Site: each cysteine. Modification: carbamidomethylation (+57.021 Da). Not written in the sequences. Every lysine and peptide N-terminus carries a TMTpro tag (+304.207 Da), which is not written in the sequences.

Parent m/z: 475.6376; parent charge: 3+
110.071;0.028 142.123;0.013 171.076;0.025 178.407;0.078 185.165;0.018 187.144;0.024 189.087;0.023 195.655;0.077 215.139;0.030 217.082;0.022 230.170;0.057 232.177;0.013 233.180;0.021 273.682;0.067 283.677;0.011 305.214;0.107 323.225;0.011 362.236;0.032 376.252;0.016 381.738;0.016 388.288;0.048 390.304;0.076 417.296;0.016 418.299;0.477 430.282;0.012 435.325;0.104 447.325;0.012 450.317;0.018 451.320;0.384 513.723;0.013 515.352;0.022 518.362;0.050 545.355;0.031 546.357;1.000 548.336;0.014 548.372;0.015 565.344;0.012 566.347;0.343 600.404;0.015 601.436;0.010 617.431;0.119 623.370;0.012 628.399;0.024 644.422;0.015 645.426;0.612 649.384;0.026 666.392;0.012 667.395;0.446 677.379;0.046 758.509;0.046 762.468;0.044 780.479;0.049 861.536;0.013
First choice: IQVLTDK
Confidence: 55%
Competing matches: LQVLTDK (40%)
Fragment annotation (best match):
* 187.144 = internal LT-CO
* 189.087 = internal TD-CO
* 215.139 = internal LT
* 217.082 = internal TD
* 283.677 = y2^2+
* 305.214 = tag ion
* 381.738 = y4-H2O^2+
* 390.304 = a1
* 418.299 = b1
* 451.320 = y1
* 518.362 = a2
* 546.357 = b2
* 548.336 = y2-H2O
* 566.347 = y2
* 617.431 = a3
* 628.399 = b3-NH3
* 645.426 = b3
* 649.384 = y3-H2O
* 667.395 = y3
* 758.509 = b4
* 762.468 = y4-H2O
* 780.479 = y4
* 861.536 = y5-H2O

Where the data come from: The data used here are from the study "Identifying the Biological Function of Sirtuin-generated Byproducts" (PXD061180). organism=Homo sapiens. Protein digestion was performed with trypsin. MS/MS on Orbitrap Fusion Lumos, fragmentation by HCD.